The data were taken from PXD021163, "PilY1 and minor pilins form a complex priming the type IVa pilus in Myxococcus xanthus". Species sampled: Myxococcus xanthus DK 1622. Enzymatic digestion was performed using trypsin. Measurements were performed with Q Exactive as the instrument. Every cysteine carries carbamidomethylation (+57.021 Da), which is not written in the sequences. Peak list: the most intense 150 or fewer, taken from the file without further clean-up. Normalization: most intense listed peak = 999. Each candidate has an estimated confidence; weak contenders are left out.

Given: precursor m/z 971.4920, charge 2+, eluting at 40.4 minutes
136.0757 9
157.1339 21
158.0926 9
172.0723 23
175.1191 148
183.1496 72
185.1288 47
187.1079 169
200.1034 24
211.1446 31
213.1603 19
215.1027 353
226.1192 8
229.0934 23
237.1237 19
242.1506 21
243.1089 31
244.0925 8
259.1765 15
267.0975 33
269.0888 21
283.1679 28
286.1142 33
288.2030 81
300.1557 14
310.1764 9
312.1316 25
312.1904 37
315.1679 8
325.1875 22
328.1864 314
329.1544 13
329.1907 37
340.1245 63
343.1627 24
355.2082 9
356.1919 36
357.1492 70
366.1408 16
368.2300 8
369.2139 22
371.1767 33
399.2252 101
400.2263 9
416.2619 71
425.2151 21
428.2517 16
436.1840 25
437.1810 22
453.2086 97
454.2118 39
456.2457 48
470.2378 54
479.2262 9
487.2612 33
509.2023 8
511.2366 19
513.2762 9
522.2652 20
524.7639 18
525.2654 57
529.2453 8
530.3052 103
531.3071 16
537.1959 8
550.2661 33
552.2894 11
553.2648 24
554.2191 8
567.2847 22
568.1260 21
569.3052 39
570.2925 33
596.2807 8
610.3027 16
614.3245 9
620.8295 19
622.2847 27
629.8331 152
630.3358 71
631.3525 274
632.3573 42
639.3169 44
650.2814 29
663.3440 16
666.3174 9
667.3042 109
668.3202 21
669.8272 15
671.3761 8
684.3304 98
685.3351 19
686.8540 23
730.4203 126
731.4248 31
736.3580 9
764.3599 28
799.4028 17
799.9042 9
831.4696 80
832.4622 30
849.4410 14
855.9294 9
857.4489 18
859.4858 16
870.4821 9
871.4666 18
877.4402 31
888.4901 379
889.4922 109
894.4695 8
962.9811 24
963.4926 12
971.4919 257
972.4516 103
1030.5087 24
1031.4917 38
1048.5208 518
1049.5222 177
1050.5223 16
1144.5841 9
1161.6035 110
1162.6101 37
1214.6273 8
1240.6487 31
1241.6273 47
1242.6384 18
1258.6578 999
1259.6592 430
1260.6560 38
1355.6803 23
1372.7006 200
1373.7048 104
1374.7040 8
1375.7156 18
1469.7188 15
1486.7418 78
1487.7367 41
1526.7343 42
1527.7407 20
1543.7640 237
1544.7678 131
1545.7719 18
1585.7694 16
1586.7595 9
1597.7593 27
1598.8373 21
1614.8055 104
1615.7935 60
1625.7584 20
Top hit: DVLAGNNPICGTVTNQLR (confidence 99%)
Chemical formula: C80H136N26O28S | Mass error: -2.2 ppm | Cleavages seen: 16 of 17 | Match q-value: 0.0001 | Taxon: Myxococcus xanthus | Precursor neutral mass: 1940.969 Da
Fragment annotation: internal-LA-CO (157.1339), y1-NH3 (158.0926), internal-GN (172.0723), y1 (175.1191), internal-PI-CO (183.1496), internal-LA (185.1288), a2 (187.1079), internal-PI (211.1446), internal-VL (213.1603), b2 (215.1027), internal-NN (229.0934), internal-QL (242.1506), internal-NQ (243.1089), internal-GNN (286.1142), y2 (288.2030), b3-H2O (310.1764), internal-VTN (315.1679), internal-NPI (325.1875), b3 (328.1864), b3 13C (329.1907), internal-NQL (356.1919), internal-AGNN (357.1492), internal-PIC (371.1767), b4 (399.2252), b4 13C (400.2263), y3 (416.2619), a5 (428.2517), b5 (456.2457), y4-NH3 (513.2762), y9²⁺ (524.7639), internal-PICGT (529.2453), y4 (530.3052), y4 13C (531.3071), b6-NH3 (553.2648), b6 (570.2925), y5-NH3 (614.3245), y11-H2O²⁺ (620.8295), y11²⁺ (629.8331), y11²⁺ 13C (630.3358), y5 (631.3525), y5 13C (632.3573), b7-H2O (666.3174), b7-NH3 (667.3042), b7 (684.3304), b7 13C (685.3351), y12²⁺ (686.8540), y6 (730.4203), y6 13C (731.4248), b8-NH3 (764.3599), y7 (831.4696), y16-NH3²⁺ (855.9294), y8-H2O (870.4821), y8-NH3 (871.4666), b9-NH3 (877.4402), y8 (888.4901), y8 13C (889.4922), b9 (894.4695), precursor-NH3²⁺ (962.9811), precursor²⁺ (971.4919), y9-H2O (1030.5087), y9-NH3 (1031.4917), y9 (1048.5208), y9 13C (1049.5222), y9 13C2 (1050.5223), y10-NH3 (1144.5841), y10 (1161.6035), y10 13C (1162.6101), y11-H2O (1240.6487), y11-NH3 (1241.6273), y11-NH3 13C (1242.6384), y11 (1258.6578), y11 13C (1259.6592), y11 13C2 (1260.6560), y12-NH3 (1355.6803), y12 (1372.7006), y12 13C (1373.7048), y12 13C2 (1374.7040), y13-NH3 (1469.7188), y13 (1486.7418), y13 13C (1487.7367), b15 (1526.7343), b15 13C (1527.7407), y14 (1543.7640), y14 13C (1544.7678), y14 13C2 (1545.7719), y15 (1614.8055)